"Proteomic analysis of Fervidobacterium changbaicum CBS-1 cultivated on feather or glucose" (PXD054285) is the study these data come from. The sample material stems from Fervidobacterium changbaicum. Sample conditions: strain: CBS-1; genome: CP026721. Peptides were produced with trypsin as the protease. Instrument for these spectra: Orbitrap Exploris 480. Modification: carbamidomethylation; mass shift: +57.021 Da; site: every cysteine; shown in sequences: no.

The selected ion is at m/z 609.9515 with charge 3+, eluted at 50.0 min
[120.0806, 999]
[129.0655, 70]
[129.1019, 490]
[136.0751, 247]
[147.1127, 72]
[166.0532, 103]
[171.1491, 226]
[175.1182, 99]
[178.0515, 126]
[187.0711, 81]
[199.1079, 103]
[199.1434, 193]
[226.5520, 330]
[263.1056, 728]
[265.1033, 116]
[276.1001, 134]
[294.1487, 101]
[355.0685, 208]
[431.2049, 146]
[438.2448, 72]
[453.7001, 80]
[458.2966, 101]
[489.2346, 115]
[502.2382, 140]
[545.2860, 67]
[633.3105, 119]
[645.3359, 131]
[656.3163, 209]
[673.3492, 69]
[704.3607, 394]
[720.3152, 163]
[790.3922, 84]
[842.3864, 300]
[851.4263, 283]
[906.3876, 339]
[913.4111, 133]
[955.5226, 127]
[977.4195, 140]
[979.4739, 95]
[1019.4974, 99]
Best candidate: KFLEDAFAGESMAHM(ox)K (confidence 99%)
Mods: oxidation on M15
Chemical formula: C80H122N20O25S2
Precursor mass error: -0.3 ppm
Protein's organism: Fervidobacterium changbaicum
Order not fixed by the main ion series: K1-A6, S11-M12
Explained peaks: immonium F = 120.08; y1-H2O = 129.10; y1 = 147.11; y2 = 294.15; y3 = 431.20; y4-CH4SO = 438.24; y8^2+ = 453.70; y4 = 502.24; y6-CH4SO = 656.32; b6 = 704.36; y6 = 720.32; y8-CH4SO = 842.39; b7 = 851.43; y8 = 906.39; y9 = 977.42; b9 = 979.47